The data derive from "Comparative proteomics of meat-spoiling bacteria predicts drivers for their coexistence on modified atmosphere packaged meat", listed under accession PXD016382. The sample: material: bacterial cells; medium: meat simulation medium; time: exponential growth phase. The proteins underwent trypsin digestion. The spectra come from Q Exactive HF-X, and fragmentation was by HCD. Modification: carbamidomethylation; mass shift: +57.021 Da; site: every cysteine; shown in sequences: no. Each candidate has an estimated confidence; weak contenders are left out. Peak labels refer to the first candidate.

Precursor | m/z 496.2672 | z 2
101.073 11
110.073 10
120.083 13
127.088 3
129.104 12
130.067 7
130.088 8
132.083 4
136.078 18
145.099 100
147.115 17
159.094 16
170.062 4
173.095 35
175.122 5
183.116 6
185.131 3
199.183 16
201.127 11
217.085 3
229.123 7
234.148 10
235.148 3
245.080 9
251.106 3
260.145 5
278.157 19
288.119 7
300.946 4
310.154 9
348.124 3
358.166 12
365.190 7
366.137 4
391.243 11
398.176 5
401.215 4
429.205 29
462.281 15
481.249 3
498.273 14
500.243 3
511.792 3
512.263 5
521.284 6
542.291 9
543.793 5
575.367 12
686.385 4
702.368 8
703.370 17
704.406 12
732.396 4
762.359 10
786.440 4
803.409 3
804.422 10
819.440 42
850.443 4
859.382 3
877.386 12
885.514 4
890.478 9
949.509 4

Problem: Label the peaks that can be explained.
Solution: 129.104 (y(1)-H2O+) | 130.088 (y(1)-NH3+) | 145.099 (a(2)+) | 147.115 (y(1)+) | 173.095 (b(2)+) | 185.131 (int. IA) | 217.085 (int. DE-CO) | 245.080 (int. DE) | 260.145 (y(2)-H2O+) | 278.157 (y(2)+) | 358.166 (int. DEI) | 391.243 (y(3)+) | 401.215 (y(7)-H2O++) | 429.205 (int. ADEI) | 462.281 (y(4)+) | 575.367 (y(5)+) | 704.406 (y(6)+) | 819.440 (y(7)+) | 890.478 (y(8)+)

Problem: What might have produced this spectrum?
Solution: TADEIAIMK (confidence 0.99)

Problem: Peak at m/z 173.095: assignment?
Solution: It is b(2)+ at m/z 173.095: the first 2 residues (TA), charge 1+.

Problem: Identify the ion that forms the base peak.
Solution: Assignment for m/z 145.099: a(2)+, i.e. the first 2 residues (TA), charge 1+, minus CO.